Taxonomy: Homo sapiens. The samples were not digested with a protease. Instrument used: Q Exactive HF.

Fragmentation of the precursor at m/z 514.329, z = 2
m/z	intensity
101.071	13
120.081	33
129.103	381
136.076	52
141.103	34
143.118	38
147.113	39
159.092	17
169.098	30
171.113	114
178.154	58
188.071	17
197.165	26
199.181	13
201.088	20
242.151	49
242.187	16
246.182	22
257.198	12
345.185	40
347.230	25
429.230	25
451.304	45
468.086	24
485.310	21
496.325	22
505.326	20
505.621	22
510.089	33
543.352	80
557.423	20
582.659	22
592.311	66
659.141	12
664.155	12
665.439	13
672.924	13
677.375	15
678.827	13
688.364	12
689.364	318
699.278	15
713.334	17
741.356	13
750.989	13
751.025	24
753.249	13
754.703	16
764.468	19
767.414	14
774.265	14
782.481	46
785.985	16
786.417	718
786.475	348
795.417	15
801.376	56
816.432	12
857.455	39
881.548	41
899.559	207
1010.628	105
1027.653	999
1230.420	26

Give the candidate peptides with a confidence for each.
#1 KLGSVPVTVK: secure

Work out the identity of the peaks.
147.113 y1, 246.182 y2, 347.230 y3, 543.352 y5, 786.475 y8, 899.559 y9, 242.187 b2, 485.310 b5, 782.481 b8, 881.548 b9, 129.103 y1-H2O, 764.468 b8-H2O, 505.326 prec-H2O²⁺, 1027.653 prec

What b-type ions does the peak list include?
b2, b5, b8 and b9.

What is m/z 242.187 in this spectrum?
m/z 242.187 is labelled b2, which refers to the first 2 residues (KL), charge 1+.